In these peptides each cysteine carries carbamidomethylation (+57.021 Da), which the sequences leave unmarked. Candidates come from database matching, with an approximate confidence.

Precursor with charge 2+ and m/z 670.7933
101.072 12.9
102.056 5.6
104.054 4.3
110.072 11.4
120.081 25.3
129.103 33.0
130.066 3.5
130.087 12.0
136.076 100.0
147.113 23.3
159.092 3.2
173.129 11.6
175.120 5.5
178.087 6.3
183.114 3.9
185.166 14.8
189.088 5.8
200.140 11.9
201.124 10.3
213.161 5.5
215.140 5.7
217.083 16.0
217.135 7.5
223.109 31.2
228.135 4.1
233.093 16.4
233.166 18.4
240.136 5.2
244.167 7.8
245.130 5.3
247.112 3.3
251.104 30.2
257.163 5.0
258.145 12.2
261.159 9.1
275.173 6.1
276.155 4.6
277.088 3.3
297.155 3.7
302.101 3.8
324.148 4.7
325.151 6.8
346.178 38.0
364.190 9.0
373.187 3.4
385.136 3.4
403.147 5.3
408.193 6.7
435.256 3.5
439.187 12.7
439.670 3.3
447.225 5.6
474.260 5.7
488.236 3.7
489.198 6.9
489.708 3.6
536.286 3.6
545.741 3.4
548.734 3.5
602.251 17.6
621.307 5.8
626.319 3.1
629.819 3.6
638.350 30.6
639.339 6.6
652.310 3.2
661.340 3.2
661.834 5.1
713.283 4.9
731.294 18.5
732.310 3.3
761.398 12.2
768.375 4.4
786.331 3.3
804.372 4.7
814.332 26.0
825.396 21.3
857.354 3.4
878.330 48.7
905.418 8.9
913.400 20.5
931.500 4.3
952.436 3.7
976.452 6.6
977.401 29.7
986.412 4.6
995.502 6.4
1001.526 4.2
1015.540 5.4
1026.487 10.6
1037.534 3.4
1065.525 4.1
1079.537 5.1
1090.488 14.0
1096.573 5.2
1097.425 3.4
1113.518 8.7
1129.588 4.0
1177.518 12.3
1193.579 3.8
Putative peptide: YSLVM[Oxidation]EYM[Dioxidation]EK
Reliability: 90%
Could also be: none
Error: +3.3 ppm
Share of listed intensity explained: 59%
Bonds covered: 9 of 9
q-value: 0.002
Protein: Receptor-interacting serine/threonine-protein kinase 1 (RIPK1, Q13546)
Protein positions: 88-97
Residues the ladder does not order: none
Fragment annotation:
136.076 immonium Y
878.330 y6+
346.178 b3-H2O+
129.103 y1-H2O+
223.109 a2+
251.104 b2+
977.401 y7+
814.332 y6-CH4SO+
147.113 y1+
913.400 y7-CH4SO+
731.294 y5+
602.251 y4+
233.093 b2-H2O+
185.166 LV-CO internal
1090.488 y8+
439.187 y3+
1177.518 y9+
258.145 y2-H2O+
130.087 y1-NH3+
173.129 SL-CO internal
1026.487 y8-CH4SO+
201.124 SL internal
364.190 b3+
1113.518 y9-CH4SO+
489.198 y7++
447.225 SLVM[Oxidation] internal
102.056 immonium E
213.161 LV internal
713.283 y5-H2O+
276.155 y2+
104.054 immonium M
183.114 SL-H2O internal
545.741 y8++
277.088 M[Oxidation]E internal
439.670 y6++
247.112 VM[Oxidation] internal

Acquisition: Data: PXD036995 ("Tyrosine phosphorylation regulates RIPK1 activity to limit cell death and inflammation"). The sample comes from Homo sapiens. The study asks how tyrosine phosphorylation of RIPK1 regulates TNF-induced cell death and inflammation. For the proteomics part, Flag-tagged human RIPK1 was overexpressed in HEK293T cells and immunoprecipitated to identify associated proteins, including candidate kinases, by LC-MS/MS of excised gel bands. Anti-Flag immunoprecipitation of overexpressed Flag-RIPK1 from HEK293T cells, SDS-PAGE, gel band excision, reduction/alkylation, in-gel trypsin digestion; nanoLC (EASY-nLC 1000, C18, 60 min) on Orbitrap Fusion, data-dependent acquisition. The digesting enzyme was trypsin. How were the spectra acquired? On Orbitrap Fusion, using HCD.